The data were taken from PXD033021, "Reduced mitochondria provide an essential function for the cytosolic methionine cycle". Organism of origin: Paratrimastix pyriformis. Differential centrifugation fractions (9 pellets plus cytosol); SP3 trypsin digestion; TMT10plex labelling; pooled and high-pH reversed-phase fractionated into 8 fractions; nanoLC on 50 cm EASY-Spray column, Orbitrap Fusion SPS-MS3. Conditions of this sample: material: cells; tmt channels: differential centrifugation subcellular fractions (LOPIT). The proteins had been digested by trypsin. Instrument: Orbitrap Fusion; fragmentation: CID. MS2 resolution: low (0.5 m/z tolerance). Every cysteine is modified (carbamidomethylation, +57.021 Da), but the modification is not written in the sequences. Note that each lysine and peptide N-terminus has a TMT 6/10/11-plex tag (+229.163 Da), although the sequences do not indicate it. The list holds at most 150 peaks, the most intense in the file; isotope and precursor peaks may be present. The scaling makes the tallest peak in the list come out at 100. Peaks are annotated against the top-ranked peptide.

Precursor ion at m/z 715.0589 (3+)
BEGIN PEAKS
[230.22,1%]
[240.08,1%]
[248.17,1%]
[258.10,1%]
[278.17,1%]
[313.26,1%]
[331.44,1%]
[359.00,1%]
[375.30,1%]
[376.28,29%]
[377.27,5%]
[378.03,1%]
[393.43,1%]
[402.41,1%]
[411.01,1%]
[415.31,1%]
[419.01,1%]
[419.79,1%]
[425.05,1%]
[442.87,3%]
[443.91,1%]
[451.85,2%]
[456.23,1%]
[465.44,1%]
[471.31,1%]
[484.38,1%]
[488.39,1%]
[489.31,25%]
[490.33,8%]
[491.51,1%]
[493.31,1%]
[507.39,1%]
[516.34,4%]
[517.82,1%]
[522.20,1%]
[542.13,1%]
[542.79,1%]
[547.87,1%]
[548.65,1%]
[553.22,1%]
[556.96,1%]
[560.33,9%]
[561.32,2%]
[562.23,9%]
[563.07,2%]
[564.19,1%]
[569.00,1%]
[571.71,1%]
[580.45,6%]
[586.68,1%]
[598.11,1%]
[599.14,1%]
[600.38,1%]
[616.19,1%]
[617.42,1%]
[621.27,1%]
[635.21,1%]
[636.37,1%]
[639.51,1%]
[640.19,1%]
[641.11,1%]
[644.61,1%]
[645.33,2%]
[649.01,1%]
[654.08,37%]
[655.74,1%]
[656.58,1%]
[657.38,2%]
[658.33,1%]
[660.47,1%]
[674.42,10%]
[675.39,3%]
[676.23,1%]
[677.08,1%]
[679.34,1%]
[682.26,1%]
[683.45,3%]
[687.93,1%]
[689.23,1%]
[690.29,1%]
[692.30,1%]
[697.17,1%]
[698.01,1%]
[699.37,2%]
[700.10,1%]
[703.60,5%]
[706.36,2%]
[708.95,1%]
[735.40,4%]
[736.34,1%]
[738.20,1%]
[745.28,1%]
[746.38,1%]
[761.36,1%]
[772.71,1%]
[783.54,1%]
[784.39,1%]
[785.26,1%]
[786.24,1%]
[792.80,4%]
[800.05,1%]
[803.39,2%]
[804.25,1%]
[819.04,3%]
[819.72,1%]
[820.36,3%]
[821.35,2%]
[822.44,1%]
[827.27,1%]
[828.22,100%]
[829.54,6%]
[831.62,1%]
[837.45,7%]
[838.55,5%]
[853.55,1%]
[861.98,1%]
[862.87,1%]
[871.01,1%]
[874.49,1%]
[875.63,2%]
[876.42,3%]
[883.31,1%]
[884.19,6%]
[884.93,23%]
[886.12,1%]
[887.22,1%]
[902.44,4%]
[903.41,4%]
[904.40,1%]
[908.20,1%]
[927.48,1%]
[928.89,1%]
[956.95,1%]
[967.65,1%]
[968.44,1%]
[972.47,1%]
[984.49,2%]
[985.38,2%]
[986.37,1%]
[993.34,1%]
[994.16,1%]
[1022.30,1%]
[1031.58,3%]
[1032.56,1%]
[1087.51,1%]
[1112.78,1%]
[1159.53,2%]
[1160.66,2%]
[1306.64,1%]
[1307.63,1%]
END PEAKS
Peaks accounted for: b13²⁺ = 828.22, b10²⁺ = 654.08, y1 = 376.28, y2 = 489.31, b14²⁺ = 884.93, y4 = 674.42, y3 = 560.33, b3 = 562.23, y2 isotope = 490.33, y5 = 837.45, b9²⁺ = 580.45, y1 isotope = 377.27, b8²⁺ = 516.34, b7 = 902.44, b11²⁺ = 735.40, b12²⁺ = 792.80, b7-H2O²⁺ = 442.87, y4 isotope = 675.39, b13-H2O²⁺ = 819.04, y5-NH3 = 820.36, b8 = 1031.58, b6 = 803.39, b9 = 1159.53, b3 isotope = 563.07, y6 = 984.49, b9 isotope = 1160.66, y5-NH3 isotope = 821.35, y3 isotope = 561.32, b8 isotope = 1032.56, b6 isotope = 804.25
Peptide call: ANFPGSVEQFYNALK
How sure: very high
Theoretical neutral mass: 2142.1515 Da; Share of listed intensity explained: 72%; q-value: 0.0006; Measured neutral mass: 2142.155 Da; Cleavage: one end was not made by the enzyme; Stretches of unproven order: A1-F3, P4-S6